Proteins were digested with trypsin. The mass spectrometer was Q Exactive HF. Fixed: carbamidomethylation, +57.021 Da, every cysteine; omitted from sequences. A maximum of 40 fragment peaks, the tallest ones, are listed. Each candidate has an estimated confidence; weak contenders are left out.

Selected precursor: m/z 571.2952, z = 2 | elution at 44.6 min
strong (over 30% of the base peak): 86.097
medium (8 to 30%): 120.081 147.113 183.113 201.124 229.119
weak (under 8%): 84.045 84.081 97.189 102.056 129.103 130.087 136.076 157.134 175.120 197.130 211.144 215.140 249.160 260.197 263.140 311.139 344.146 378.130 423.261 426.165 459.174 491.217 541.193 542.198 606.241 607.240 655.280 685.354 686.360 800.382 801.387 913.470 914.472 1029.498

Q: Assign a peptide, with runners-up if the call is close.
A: LDIDDFYLK 99%

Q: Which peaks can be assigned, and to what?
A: imm. L/I = 86.10; a_2 = 201.12; b_2 = 229.12; imm. F = 120.08; y_1 = 147.11; imm. Y = 136.08; int DDF = 378.13; y_1-H2O = 129.10; y_2 = 260.20; imm. K-NH3 = 84.08; y_3 = 423.26; y_1-NH3 = 130.09; y_6 = 800.38; int DID = 344.15; y_7 = 913.47; int DDFY = 541.19; y_5 = 685.35; int DIDD = 459.17; int DFY = 426.17; int FY = 311.14; int IDDF = 491.22

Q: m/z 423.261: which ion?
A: That peak, m/z 423.261, is y_3: the last 3 residues (YLK), charge 1+.